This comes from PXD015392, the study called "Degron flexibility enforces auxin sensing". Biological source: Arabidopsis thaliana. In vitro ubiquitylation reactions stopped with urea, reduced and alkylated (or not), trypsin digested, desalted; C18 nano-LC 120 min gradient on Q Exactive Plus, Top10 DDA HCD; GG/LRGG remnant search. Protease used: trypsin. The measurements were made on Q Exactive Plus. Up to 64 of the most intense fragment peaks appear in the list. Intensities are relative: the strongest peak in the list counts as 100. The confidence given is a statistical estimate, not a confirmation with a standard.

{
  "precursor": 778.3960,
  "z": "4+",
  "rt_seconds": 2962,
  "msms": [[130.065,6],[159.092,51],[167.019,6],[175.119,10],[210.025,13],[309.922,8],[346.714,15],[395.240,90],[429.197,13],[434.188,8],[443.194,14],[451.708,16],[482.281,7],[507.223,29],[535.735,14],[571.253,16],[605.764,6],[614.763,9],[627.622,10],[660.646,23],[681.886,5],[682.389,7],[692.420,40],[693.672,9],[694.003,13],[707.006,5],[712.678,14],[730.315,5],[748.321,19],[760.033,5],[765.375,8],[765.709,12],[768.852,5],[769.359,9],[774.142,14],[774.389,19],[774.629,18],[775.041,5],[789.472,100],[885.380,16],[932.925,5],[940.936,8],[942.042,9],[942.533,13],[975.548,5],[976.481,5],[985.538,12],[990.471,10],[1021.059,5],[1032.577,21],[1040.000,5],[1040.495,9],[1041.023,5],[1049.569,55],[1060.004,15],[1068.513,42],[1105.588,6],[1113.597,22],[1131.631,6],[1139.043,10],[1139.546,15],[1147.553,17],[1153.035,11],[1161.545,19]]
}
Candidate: [Carbamyl]-RSAESSSHQGASPPRSSQVVGWPPIGLHR (45%); or something else (55%)
Observed mass: 3109.555 Da
Annotated peaks:
ion	m/z
immonium W	159.09
y1	175.12
y6++	346.71
y7++	395.24
b8-H2O++	434.19
b8++	443.19
y4	482.28
b9++	507.22
b10++	535.74
b11++	571.25
b12-H2O++	605.76
b12++	614.76
b18+++	627.62
b19+++	660.65
y6	692.42
b20+++	693.67
b20+++ 13C	694.00
b21+++	712.68
b7-H2O	730.32
b7	748.32
precursor-NH3++++	774.14
precursor-NH3++++ 13C	774.39
y7	789.47
b8	885.38
b18++	940.94
y8	975.55
y18++	985.54
b19++	990.47
y19++	1021.06
y9	1032.58
b20++	1040.00
b20++ 13C	1040.50
y20++	1049.57
b21-NH3++	1060.00
b21++	1068.51
y21++	1113.60
y10	1131.63
b22-NH3++	1153.04
b22++	1161.55